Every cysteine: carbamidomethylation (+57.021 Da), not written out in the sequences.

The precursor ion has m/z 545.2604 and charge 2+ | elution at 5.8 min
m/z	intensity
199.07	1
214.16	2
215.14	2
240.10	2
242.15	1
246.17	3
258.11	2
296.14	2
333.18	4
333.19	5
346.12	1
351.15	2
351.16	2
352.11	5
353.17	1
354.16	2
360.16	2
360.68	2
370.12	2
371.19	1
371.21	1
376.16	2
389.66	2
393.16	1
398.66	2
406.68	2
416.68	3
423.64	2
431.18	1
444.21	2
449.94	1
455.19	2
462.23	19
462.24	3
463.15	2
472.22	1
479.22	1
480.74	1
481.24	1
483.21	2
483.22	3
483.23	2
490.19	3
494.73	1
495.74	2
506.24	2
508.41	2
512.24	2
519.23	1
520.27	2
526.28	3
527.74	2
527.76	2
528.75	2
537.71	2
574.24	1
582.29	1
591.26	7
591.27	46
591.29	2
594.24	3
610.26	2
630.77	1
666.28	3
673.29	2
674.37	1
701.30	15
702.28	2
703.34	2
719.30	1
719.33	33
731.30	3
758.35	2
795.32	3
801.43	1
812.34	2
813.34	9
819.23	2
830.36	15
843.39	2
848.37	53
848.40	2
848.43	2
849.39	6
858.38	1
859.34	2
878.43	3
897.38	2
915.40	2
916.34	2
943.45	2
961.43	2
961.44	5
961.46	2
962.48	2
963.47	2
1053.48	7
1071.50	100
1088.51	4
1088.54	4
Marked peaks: 333.19 is y3 +SAR | 462.23 is y4 +E | 591.27 is y5 +E | 296.14 is y5++ | 719.33 is y6 +Q | 360.16 is y6++ | 848.37 is y7 +E | 961.46 is y8 +L | 481.24 is y8++ | 242.15 is b2 +QL | 371.19 is b3 +E | 915.40 is b8 | 444.21 is y4-H2O | 574.24 is y5-NH3 | 351.16 is y6-H2O++ | 830.36 is y7-H2O | 943.45 is y8-H2O | 472.22 is y8-H2O++ | 354.16 is b3-NH3 | 897.38 is b8-H2O | 214.16 is a2 | 240.10 is int EQ-H2O | 258.11 is int EQ | 346.12 is int EES
Best candidate: QLEQEESAR, probability 99%
Modified residues: none | Formula: C43H72N14O19 | Calculated mass: 1088.5098 Da | Precursor mass error: -3.3 ppm | Source protein: Large ribosomal subunit protein bL19 (rplS, P58167) | Protein positions: 8-16 | Protein's organism: Caulobacter vibrioides | Peptide ends: one end was not made by the enzyme

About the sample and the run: organism=Caulobacter vibrioides. Sample details: material: whole cells (total protein fraction). Protease: trypsin. Instrument: timsTOF Pro.